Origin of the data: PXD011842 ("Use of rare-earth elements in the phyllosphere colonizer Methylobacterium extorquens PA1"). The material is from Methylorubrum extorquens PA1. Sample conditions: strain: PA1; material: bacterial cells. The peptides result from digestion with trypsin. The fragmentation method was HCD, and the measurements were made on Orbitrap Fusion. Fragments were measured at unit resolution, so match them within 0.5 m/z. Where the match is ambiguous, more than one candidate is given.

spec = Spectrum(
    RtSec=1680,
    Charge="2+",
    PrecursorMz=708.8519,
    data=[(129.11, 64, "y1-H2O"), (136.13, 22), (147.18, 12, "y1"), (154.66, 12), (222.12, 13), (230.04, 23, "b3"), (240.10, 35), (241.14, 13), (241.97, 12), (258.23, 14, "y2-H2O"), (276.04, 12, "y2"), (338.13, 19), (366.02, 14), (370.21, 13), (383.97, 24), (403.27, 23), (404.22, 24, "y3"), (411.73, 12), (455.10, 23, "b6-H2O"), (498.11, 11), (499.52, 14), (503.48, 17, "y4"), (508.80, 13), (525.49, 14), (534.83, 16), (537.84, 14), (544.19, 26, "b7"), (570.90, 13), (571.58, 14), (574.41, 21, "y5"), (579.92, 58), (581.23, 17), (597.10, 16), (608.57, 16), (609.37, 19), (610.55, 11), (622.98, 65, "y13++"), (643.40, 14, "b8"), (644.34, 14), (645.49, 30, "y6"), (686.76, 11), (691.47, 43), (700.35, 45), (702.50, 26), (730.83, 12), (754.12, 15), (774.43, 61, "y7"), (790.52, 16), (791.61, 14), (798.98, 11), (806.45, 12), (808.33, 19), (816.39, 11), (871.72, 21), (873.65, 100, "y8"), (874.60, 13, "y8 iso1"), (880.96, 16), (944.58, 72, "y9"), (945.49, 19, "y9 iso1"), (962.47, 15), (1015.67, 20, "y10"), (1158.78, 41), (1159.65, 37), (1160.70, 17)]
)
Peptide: GDGGDAAVEAAVKEK 99%
Modifications: none
Calculated monoisotopic mass: 1415.6892 Da
Precursor mass error: +0.0 ppm
Bond coverage: 12 of 14
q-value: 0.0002
Source protein: Serine hydroxymethyltransferase (glyA, A9VYW6)
Organism: Methylorubrum extorquens
Precursor neutral mass: 1415.689 Da